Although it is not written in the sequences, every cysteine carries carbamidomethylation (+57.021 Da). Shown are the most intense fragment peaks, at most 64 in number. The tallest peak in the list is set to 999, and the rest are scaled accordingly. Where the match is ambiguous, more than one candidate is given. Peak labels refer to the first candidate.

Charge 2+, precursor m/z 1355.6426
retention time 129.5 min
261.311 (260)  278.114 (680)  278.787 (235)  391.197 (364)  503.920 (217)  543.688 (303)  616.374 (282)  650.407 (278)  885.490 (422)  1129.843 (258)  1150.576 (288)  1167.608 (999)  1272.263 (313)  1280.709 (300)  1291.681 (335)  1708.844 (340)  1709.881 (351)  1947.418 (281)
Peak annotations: b2 = 278.114 | b3 = 391.197 | y10-NH3 = 1150.576 | y10 = 1167.608 | y11 = 1280.709 | y15 = 1708.844
Likeliest peptide: YNLYVDSM(+15.99)PTDDIPPLTNEQVNR
Match probability: 60%
Precursor neutral mass: 2709.271 Da

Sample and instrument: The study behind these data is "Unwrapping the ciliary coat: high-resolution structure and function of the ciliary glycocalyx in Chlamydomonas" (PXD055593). The biological source of the sample is Chlamydomonas reinhardtii. Recorded for this sample: strain: M32; genotype: wild type; material: isolated cilia. Protein cleavage by trypsin. MS/MS on Q Exactive HF, fragmentation by HCD.